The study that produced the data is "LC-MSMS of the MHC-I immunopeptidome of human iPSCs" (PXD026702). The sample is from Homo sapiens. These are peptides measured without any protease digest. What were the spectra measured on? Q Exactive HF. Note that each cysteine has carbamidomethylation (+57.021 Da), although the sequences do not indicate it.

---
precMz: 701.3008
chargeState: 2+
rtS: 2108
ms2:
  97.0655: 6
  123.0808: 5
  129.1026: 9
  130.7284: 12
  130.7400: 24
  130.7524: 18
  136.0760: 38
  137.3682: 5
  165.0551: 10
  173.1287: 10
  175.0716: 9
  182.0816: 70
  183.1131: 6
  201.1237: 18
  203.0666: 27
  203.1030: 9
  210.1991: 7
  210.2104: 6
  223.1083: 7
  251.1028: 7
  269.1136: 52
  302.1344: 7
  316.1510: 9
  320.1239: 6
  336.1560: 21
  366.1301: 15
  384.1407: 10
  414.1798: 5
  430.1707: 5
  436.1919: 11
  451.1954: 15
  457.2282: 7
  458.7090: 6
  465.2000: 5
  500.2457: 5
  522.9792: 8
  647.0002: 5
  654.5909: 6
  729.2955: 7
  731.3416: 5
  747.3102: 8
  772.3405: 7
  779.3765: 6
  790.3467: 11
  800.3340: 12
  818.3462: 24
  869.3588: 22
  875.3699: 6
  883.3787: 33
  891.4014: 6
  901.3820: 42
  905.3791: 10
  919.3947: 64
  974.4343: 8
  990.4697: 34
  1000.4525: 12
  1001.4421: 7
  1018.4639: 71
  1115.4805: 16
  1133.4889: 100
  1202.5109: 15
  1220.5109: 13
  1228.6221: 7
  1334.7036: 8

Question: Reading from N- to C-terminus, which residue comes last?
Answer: Tyrosine (Y).

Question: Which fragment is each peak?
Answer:
136.0760,imm. Y
175.0716,internal DS-CO
182.0816,y1
201.1237,a2
203.0666,internal DS
251.1028,y2-H2O
269.1136,y2
302.1344,internal VDS
316.1510,a3
366.1301,y3-H2O
384.1407,y3
451.1954,b8-H2O^2+
465.2000,y4-H2O
500.2457,b4
729.2955,b6-H2O
747.3102,b6
790.3467,a7
800.3340,b7-H2O
818.3462,b7
891.4014,a8
901.3820,b8-H2O
919.3947,b8
990.4697,a9
1000.4525,b9-H2O
1001.4421,b9-NH3
1018.4639,b9
1115.4805,b10-H2O
1133.4889,b10
1202.5109,b11-H2O

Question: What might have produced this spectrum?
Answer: EVDRSCATVDSY
Confidence: confident, 99%

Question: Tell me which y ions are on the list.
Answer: y1, y2 and y3.

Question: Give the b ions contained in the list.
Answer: b4, b6, b7, b8, b9 and b10.

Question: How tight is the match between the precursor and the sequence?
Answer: Calc. m/z 701.3012, error -0.5 ppm.